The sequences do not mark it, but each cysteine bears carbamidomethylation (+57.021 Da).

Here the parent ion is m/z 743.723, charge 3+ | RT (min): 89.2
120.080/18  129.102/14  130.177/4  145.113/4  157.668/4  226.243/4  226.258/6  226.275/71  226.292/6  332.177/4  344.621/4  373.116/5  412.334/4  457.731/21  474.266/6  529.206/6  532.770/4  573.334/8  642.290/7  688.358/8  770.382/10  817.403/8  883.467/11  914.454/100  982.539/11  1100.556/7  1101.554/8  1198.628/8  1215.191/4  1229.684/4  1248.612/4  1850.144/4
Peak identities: 474.27 -> y4; 573.33 -> y5; 688.36 -> y6; 817.40 -> y7; 914.45 -> y8; 457.73 -> y8^2+; 1100.56 -> y10; 770.38 -> b7; 883.47 -> b8; 982.54 -> b9; 1198.63 -> b11-H2O; 373.12 -> int. PCD; 529.21 -> int. PCDGV; 642.29 -> int. PCDGVL; 120.08 -> immonium F; 1101.55 -> y10 13C
Ranked matches:
  IKPCDGVLVFSVPEDVAVER: 0.90
Modified residues: only the fixed ones; Formula: C99H161N25O31S; Matched intensity: 63%; Cleavages seen: 9 of 19; Taxon: Chlamydomonas reinhardtii; Order taken from the database: I1-V7, S11-V12, A17-R20

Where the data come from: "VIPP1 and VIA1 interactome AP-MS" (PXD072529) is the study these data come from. The study covers Synechocystis sp. PCC 6803 and Chlamydomonas reinhardtii. Experimental condition: extract: co-immunoprecipitation eluate, in-gel trypsin digest. Digestion: trypsin. Fragmented using HCD.